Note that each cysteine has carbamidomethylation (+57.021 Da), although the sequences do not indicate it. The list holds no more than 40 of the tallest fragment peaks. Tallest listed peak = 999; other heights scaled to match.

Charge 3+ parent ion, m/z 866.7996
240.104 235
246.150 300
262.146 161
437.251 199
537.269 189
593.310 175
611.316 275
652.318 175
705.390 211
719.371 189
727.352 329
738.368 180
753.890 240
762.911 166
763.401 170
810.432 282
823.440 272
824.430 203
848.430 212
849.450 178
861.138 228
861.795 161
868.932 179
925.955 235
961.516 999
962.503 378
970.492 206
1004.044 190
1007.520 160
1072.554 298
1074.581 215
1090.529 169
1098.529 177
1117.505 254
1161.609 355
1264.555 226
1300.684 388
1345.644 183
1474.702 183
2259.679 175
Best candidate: AGLNVHNSHVTGLHSLPIVSMTADK (prob. 60%)
Fragment ions: 437.251: b5-H2O, 719.371: b14²⁺, 753.890: b15-H2O²⁺, 810.432: b16-H2O²⁺, 961.516: y9, 1072.554: y20²⁺, 1074.581: y10, 1161.609: y11, 1300.684: b13

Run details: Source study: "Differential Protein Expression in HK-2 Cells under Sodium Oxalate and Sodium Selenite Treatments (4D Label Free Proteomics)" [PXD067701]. This sample is of Homo sapiens origin. Recorded for this sample: strain: HK-2; material: cells. Protein cleavage by trypsin. Recorded with HCD fragmentation (instrument: Q Exactive).